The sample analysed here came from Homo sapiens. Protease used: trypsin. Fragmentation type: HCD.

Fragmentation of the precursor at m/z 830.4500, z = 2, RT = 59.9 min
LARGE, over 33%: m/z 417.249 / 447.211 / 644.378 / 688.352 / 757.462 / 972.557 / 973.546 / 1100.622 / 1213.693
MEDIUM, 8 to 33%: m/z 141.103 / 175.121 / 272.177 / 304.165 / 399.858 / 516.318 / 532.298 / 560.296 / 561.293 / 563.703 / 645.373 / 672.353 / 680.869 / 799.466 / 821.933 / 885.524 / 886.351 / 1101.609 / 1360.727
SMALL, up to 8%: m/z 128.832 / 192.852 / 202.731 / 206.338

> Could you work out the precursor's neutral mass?
The value is 1658.885 Da, the product of (m/z − 1.00728) and 2.

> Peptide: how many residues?
The peptide has 13 residues.

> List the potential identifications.
- LWM(ox)IQSQIQVIER [99%]

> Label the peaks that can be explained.
| m/z | ion |
|---|---|
| 175.121 | y1 |
| 272.177 | a2 |
| 304.165 | y2 |
| 417.249 | y3 |
| 447.211 | b3 |
| 516.318 | y4 |
| 532.298 | a4 |
| 560.296 | b4 |
| 644.378 | y5 |
| 672.353 | y11-NH3^2+ |
| 680.869 | y11^2+ |
| 688.352 | b5 |
| 757.462 | y6 |
| 821.933 | precursor-NH3^2+ |
| 885.524 | y7 |
| 972.557 | y8 |
| 1100.622 | y9 |
| 1213.693 | y10 |
| 1360.727 | y11 |